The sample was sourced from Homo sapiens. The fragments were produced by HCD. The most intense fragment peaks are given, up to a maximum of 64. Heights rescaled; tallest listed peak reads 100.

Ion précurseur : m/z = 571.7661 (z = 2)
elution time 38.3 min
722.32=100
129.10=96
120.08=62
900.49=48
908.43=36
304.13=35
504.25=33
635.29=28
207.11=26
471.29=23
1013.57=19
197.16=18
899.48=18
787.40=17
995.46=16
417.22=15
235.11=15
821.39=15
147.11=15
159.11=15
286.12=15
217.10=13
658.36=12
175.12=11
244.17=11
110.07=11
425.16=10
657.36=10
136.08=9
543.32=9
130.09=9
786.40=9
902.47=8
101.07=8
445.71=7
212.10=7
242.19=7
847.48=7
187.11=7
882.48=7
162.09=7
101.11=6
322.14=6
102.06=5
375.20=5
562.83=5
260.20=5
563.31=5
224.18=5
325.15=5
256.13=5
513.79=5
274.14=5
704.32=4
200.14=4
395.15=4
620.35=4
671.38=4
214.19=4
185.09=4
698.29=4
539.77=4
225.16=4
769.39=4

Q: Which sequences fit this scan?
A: FSSVSMSGGAGR (0.99)

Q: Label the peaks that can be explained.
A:
120.08  Imm-F
159.11  int SV-CO
175.12  y1
187.11  int SV
207.11  a2
217.10  b2-H2O
235.11  b2
256.13  int SSV-H2O
274.14  int SSV
304.13  b3-H2O
322.14  b3
417.22  y5
445.71  y10-H2O²⁺
504.25  y6
635.29  y7
704.32  y8-H2O
722.32  y8
821.39  y9
908.43  y10
995.46  y11